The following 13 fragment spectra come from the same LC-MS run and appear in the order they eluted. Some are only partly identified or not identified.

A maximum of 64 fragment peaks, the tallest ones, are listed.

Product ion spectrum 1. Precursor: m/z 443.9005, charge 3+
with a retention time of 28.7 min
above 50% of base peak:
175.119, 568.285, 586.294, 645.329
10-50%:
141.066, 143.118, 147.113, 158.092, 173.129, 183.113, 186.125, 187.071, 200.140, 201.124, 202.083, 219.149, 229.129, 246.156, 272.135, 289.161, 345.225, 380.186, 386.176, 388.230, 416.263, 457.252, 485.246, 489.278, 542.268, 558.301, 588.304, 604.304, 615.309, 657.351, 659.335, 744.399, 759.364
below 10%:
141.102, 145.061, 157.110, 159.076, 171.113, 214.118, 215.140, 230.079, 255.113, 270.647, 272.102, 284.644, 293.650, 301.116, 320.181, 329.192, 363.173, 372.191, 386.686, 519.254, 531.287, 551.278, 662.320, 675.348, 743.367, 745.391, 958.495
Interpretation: RN(+0.98)GGVTVGGDAVAR
P(correct): 0.90
Precursor error: -0.0 ppm
Share of listed intensity explained: 63%
Protein: Dienelactone hydrolase or related enzyme (Rmet_0047, Q1LSE3)
Position in protein: 327-340
Order taken from the database: R1-N2
Peaks accounted for: {"175.119": "y1", "246.156": "y2", "345.225": "y3", "416.263": "y4", "531.287": "y5", "588.304": "y6", "645.329": "y7", "744.399": "y8", "272.135": "b2", "386.176": "b4", "485.246": "b5", "586.294": "b6", "293.650": "b6^2+", "157.110": "y1-H2O", "158.092": "y1-NH3", "229.129": "y2-NH3", "568.285": "b6-H2O", "284.644": "b6-H2O^2+", "457.252": "a5", "558.301": "a6", "143.118": "internal-AV-CO", "159.076": "internal-DA-CO", "171.113": "internal-AV", "173.129": "internal-VT-CO", "183.113": "internal-VT-H2O", "187.071": "internal-DA", "201.124": "internal-VT", "214.118": "internal-GGV", "230.079": "internal-N(+0.98)GG", "301.116": "internal-GGDA"}

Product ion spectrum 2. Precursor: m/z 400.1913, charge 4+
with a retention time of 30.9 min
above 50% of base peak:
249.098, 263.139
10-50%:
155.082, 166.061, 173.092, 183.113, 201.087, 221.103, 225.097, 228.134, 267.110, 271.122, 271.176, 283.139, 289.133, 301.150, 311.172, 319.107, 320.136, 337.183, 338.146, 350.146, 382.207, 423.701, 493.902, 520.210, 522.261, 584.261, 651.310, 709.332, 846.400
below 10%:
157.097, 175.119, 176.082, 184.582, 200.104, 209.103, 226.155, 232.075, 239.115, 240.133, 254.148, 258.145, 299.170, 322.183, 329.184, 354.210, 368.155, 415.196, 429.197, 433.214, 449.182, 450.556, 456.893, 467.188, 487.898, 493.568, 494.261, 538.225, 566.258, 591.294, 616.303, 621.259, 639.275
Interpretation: TEHAEAIHSAC(+57.02)KPF
P(correct): 0.75
Peaks accounted for: {"263.139": "y2", "709.332": "y6", "846.400": "y7", "423.701": "y7^2+", "368.155": "b3", "184.582": "b3^2+", "639.275": "b6", "320.136": "b6^2+", "350.146": "b3-H2O", "621.259": "b6-H2O", "319.107": "internal-SAC(+57.02)", "338.146": "internal-EHA", "467.188": "internal-EHAE"}

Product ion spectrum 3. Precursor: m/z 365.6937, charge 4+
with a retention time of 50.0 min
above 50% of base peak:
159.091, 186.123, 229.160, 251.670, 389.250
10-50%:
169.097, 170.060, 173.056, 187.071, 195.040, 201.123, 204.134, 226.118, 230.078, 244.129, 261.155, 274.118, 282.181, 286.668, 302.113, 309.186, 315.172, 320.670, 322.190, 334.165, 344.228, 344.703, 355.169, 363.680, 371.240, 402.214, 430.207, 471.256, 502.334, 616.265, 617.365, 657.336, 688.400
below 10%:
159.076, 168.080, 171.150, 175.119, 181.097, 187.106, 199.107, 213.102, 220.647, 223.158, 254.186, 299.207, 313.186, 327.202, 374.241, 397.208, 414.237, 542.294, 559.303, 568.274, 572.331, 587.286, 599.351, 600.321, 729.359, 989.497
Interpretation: DGGIKDWADLK(+57.02)GK
P(correct): 0.45
Alternative assignments: DGGIKDWADLKGK(+57.02), probability 0.30
Peaks accounted for (first sequence): {"204.134": "y2", "389.250": "y3", "502.334": "y4", "251.670": "y4^2+", "617.365": "y5", "309.186": "y5^2+", "688.400": "y6", "344.703": "y6^2+", "989.497": "y8", "559.303": "y9^2+", "173.056": "b2", "230.078": "b3", "471.256": "b5", "657.336": "b12^2+", "186.123": "y2-H2O", "187.106": "y2-NH3", "371.240": "y3-H2O", "599.351": "y5-H2O", "568.274": "b6-H2O", "159.076": "internal-AD-CO", "187.071": "internal-AD", "244.129": "internal-KD", "274.118": "internal-DW-CO", "299.207": "internal-LK(+57.02)", "302.113": "internal-DW", "414.237": "internal-DLK(+57.02)", "430.207": "internal-KDW", "159.091": "Imm-W"}

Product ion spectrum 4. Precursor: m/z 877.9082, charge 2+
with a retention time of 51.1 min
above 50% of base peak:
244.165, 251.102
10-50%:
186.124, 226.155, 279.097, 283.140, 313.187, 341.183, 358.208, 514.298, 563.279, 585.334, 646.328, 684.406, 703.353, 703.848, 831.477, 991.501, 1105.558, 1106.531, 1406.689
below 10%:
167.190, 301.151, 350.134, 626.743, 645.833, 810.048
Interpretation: DYAN(+0.98)GKNC(+57.02)FVAGVNPK
P(correct): 0.75
Alternative assignments: DYANGKN(+0.98)C(+57.02)FVAGVNPK, probability 0.20
Protein: Succinate--CoA ligase [ADP-forming] subunit alpha (sucD, Q1LR70)
Position in protein: 30-45
Peaks accounted for (first sequence): {"244.165": "y2", "358.208": "y3", "514.298": "y5", "585.334": "y6", "684.406": "y7", "831.477": "y8", "991.501": "y9", "645.833": "y12^2+", "703.353": "y13^2+", "279.097": "b2", "350.134": "b3", "226.155": "y2-H2O", "341.183": "y3-NH3", "251.102": "a2", "186.124": "internal-GK", "301.151": "internal-N(+0.98)GK"}

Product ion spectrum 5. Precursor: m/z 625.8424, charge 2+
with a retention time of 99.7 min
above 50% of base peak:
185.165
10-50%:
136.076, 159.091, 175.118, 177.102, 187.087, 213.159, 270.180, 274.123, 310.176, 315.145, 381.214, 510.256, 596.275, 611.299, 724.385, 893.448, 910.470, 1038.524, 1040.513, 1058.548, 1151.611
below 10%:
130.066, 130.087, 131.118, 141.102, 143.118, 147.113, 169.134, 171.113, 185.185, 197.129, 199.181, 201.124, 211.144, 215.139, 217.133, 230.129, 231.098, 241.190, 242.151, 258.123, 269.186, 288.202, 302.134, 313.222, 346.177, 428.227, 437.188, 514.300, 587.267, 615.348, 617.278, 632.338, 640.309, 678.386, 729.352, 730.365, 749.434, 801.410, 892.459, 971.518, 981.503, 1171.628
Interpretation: VLGAWLTEAYK
P(correct): 0.99
Precursor error: -0.3 ppm
Share of listed intensity explained: 67%
Protein: ABC-type transporter, auxilary periplasmic component involved in toluene tolerance (ttg2D, Q1LI99)
Position in protein: 167-177
Order taken from the database: none
Peaks accounted for: {"147.113": "y1", "310.176": "y2", "381.214": "y3", "510.256": "y4", "611.299": "y5", "724.385": "y6", "910.470": "y7", "981.503": "y8", "1038.524": "y9", "1151.611": "y10", "213.159": "b2", "270.180": "b3", "130.087": "y1-NH3", "892.459": "y7-H2O", "893.448": "y7-NH3", "185.165": "a2", "143.118": "internal-LG-CO", "171.113": "internal-LG", "197.129": "internal-LT-H2O", "215.139": "internal-LT", "230.129": "internal-AW-CO", "231.098": "internal-TE", "242.151": "internal-LGA", "258.123": "internal-AW", "302.134": "internal-TEA", "315.145": "internal-GAW", "428.227": "internal-LGAW", "136.076": "Imm-Y", "159.091": "Imm-W"}

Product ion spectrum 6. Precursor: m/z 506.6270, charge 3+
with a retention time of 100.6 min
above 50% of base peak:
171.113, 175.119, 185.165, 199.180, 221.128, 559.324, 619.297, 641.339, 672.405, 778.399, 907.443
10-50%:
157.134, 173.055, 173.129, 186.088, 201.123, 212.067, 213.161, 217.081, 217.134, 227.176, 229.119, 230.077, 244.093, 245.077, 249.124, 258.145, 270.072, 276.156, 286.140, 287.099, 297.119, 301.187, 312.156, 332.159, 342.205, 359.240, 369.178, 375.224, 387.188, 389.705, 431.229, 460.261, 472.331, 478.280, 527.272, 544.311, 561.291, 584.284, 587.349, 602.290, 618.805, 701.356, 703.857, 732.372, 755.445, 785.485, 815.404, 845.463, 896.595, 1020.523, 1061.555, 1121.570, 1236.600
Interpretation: KPYAVILLDEVEK picked at isotope +1
P(correct): 0.99
Share of listed intensity explained: 17%
Protein: Chaperone protein ClpB (clpB, Q1LLY8)
Position in protein: 672-684
Order taken from the database: K1-A4, D9-E10, E12-K13
Peaks accounted for: {"276.156": "y2", "375.224": "y3", "619.297": "y5", "732.372": "y6", "845.463": "y7", "460.261": "b4", "559.324": "b5", "672.405": "b6", "785.485": "b7", "258.145": "y2-H2O"}

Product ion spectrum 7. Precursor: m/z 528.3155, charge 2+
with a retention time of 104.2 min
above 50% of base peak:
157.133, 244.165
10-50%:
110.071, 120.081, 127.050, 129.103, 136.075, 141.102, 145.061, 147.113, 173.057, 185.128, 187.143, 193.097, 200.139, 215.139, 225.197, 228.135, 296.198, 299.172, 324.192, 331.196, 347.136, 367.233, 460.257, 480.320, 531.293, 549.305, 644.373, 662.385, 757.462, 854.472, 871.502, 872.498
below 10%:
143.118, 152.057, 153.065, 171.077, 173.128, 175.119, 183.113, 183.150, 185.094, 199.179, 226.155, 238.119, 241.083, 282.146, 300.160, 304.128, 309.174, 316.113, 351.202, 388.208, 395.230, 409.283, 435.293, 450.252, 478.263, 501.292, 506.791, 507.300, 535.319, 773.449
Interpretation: no confident match

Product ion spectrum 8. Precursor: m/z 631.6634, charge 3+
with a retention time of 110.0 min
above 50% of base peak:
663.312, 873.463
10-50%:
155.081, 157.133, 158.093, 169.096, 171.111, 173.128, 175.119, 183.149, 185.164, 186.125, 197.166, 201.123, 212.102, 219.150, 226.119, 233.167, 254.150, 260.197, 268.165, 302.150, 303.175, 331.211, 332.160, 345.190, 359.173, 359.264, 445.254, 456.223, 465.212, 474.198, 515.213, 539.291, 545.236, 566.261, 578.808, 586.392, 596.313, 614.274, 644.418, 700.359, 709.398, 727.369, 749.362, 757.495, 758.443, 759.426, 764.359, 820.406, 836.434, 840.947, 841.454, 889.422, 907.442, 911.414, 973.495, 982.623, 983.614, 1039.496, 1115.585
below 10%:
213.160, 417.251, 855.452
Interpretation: KFPNFN(+0.98)ASLDGDNLVLK
P(correct): 0.60
Alternative assignments: KFPN(+0.98)FNASLDGDNLVLK, probability 0.35
Protein: Acetyltransferase component of pyruvate dehydrogenase complex (aceF, Q1LP43)
Position in protein: 399-415
Peaks accounted for (first sequence): {"260.197": "y2", "359.264": "y3", "586.392": "y5", "758.443": "y7", "873.463": "y8", "749.362": "b6", "820.406": "b7", "907.442": "b8", "855.452": "y8-H2O", "889.422": "b8-H2O"}

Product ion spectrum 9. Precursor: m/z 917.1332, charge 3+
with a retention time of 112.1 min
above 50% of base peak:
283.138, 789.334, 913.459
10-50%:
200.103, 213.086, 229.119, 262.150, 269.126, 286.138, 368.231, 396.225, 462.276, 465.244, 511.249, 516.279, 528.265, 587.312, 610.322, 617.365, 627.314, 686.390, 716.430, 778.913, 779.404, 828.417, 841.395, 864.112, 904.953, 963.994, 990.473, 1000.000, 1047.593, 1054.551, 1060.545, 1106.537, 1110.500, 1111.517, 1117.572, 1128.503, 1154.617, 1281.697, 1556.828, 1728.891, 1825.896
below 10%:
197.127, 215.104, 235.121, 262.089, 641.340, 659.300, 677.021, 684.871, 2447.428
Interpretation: AAPGQIDVATPGN(+0.98)STSPHMSLVLLESR
P(correct): 0.85
Precursor error: +0.9 ppm
Share of listed intensity explained: 52%
Protein: Extra-cytoplasmic solute receptor protein (bug, Q1LEB9)
Position in protein: 173-199
Order taken from the database: A1-I6, D7-A9, G12-N13, S14-T15, P17-H18, M19-L21, L23-E25, S26-R27
Peaks accounted for: {"262.150": "y2", "617.365": "y5", "716.430": "y6", "1047.593": "y9", "1281.697": "y11", "684.871": "y12^2+", "1556.828": "y14", "778.913": "y14^2+", "1728.891": "y16", "1825.896": "y17", "913.459": "y17^2+", "963.994": "y18^2+", "1106.537": "y21^2+", "904.953": "y17-NH3^2+", "1060.545": "b12-H2O", "283.138": "internal-PGQ", "286.138": "internal-DVA", "396.225": "internal-PGQI", "511.249": "internal-PGQID", "610.322": "internal-PGQIDV"}

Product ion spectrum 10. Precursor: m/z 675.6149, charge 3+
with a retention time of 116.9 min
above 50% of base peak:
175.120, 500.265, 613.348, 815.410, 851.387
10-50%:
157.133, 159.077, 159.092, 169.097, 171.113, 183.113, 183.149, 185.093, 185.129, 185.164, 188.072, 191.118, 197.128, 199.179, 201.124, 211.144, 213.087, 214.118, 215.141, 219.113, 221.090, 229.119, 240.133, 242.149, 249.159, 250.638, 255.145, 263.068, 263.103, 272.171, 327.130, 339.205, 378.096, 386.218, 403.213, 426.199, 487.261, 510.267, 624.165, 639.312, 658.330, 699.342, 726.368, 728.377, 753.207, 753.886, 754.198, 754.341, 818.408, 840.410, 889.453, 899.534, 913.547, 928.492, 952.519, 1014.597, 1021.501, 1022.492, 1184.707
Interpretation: M(+15.99)DDMDEIDDLSDLPMPR picked at isotope +1
P(correct): 0.99
Share of listed intensity explained: 34%
Protein: Uncharacterized protein (Rmet_2240, Q1LL57)
Position in protein: 1-17
Order taken from the database: M1-D2, M4-D5, I7-D9
Peaks accounted for: {"175.120": "y1", "272.171": "y2", "403.213": "y3", "500.265": "y4", "250.638": "y4^2+", "613.348": "y5", "728.377": "y6", "815.410": "y7", "928.492": "y8", "263.068": "b2", "378.096": "b3", "624.165": "b5", "753.207": "b6", "255.145": "y2-NH3"}

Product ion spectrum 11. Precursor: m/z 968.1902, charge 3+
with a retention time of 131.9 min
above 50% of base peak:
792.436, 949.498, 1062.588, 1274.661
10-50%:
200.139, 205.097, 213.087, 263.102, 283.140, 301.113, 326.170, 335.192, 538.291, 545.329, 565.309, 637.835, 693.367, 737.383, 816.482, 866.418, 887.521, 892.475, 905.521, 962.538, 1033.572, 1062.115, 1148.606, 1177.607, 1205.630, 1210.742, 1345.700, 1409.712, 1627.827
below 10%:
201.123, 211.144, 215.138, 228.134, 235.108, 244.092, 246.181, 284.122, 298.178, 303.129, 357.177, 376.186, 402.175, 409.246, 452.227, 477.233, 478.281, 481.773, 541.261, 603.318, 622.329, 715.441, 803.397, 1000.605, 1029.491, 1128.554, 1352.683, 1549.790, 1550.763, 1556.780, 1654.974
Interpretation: FDLTSNTPAN(+0.98)WSASAKPLLATGLPITSK
P(correct): 0.65
Alternative assignments: FDLTSNTPANWSASAKPLLATGLPITSK picked at isotope +1, probability 0.20
Protein: Type-4 fimbrial biogenesis pilY1-related protein (Rmet_0192, Q1LRZ8)
Position in protein: 840-867
Peaks accounted for (first sequence): {"335.192": "y3", "545.329": "y5", "715.441": "y7", "816.482": "y8", "887.521": "y9", "1000.605": "y10", "1210.742": "y12", "1654.974": "y17", "1062.588": "y21^2+", "263.102": "b2", "376.186": "b3", "477.233": "b4", "235.108": "a2", "284.122": "internal-PAN(+0.98)", "303.129": "internal-TSN"}

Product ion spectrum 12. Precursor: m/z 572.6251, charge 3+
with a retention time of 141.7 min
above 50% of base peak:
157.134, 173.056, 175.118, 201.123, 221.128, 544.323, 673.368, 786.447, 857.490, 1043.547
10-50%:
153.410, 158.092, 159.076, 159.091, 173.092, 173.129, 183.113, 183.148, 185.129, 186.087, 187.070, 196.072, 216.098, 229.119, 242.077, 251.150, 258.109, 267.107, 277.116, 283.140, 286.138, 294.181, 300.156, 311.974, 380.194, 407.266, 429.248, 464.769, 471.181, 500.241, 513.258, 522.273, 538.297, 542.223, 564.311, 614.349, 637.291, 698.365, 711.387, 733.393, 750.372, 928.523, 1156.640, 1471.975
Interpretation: N(+0.98)GSQTALDAALEHLFK
P(correct): 0.90
Precursor error: +0.5 ppm
Share of listed intensity explained: 46%
Protein: DUF2863 family protein (Rmet_2494, Q1LKF5)
Position in protein: 52-67
Order taken from the database: N1-G2, S3-T5, F15-K16
Peaks accounted for: {"294.181": "y2", "407.266": "y3", "544.323": "y4", "673.368": "y5", "786.447": "y6", "857.490": "y7", "429.248": "y7^2+", "928.523": "y8", "464.769": "y8^2+", "1043.547": "y9", "522.273": "y9^2+", "1156.640": "y10", "614.349": "y11^2+", "173.056": "b2", "242.077": "b3-H2O", "471.181": "b5-H2O", "542.223": "b6-H2O", "258.109": "internal-DAA", "300.156": "internal-ALD", "380.194": "internal-LEH"}

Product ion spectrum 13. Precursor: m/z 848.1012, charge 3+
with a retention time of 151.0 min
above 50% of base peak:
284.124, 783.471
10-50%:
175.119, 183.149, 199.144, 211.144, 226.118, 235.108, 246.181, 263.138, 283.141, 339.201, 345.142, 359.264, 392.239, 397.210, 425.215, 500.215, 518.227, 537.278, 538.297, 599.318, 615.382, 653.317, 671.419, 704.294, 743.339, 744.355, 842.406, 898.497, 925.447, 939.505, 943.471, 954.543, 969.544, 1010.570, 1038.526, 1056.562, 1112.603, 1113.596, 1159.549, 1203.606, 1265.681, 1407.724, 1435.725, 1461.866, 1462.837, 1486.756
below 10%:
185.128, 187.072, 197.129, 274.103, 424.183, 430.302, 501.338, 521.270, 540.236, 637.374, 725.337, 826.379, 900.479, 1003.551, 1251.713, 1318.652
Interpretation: GPASEGMLVTLPADFSADPANAALVK
P(correct): 0.99
Precursor error: +1.3 ppm
Share of listed intensity explained: 51%
Protein: Leucine/isoleucine/valine transporter subunit, periplasmic-binding component of ABC superfamily (livK1, Q1LKG9)
Position in protein: 267-292
Order taken from the database: G1-A3, S4-L8, T10-L11, P12-A13, D14-F15, P19-A20, V25-K26
Peaks accounted for: {"246.181": "y2", "359.264": "y3", "430.302": "y4", "501.338": "y5", "615.382": "y6", "783.471": "y8", "392.239": "y8^2+", "898.497": "y9", "969.544": "y10", "1056.562": "y11", "1318.652": "y13", "1486.756": "y15", "900.479": "y18^2+", "226.118": "b3", "743.339": "b8", "842.406": "b9", "424.183": "b5-H2O", "925.447": "b10-H2O", "1038.526": "b11-H2O", "274.103": "internal-SEG", "283.141": "internal-PAN", "284.124": "internal-PAD", "345.142": "internal-ASEG", "397.210": "internal-LPAD", "425.215": "internal-PANAA", "518.227": "internal-PADFS", "538.297": "internal-PANAAL"}

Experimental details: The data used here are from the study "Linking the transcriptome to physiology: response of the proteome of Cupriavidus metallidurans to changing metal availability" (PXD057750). The biological material was derived from Cupriavidus metallidurans CH34. Sample details: medium: Tris-buffered mineral salt medium with sodium gluconate. The proteins underwent trypsin digestion. Spectra from Orbitrap Exploris 480, fragmentation method HCD.